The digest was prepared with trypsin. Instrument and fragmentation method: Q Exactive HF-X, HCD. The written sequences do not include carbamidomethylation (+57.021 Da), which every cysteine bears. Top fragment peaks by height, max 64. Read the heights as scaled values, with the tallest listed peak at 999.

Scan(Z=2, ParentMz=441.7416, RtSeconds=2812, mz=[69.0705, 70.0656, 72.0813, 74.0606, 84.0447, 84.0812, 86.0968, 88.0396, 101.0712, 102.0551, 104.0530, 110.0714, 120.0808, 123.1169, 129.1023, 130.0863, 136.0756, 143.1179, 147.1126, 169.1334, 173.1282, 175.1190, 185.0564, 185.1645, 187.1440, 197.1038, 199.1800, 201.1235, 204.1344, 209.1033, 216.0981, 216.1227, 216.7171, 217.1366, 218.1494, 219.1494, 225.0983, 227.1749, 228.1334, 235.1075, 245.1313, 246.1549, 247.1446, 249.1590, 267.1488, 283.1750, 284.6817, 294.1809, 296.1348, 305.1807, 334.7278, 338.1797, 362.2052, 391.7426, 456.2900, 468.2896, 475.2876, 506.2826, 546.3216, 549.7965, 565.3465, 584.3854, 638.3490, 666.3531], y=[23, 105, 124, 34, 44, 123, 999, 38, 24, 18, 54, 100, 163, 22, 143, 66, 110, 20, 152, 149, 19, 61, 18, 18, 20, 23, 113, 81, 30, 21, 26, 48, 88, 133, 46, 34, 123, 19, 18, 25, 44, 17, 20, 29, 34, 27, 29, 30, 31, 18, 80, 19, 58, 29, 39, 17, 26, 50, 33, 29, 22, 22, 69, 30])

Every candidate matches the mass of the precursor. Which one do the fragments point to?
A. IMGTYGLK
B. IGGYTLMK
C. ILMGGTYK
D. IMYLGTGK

Select D (IMYLGTGK).

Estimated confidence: 0.99
Assigned peaks: {"86.0968": "immonium L/I", "147.1126": "y1", "129.1023": "y1-H2O", "217.1366": "a2", "84.0812": "immonium K-NH3", "136.0756": "immonium Y", "638.3490": "y6", "130.0863": "y1-NH3", "362.2052": "y4", "104.0530": "immonium M", "245.1313": "b2", "74.0606": "immonium T", "204.1344": "y2", "475.2876": "y5", "216.0981": "internal-GTG", "305.1807": "y3"}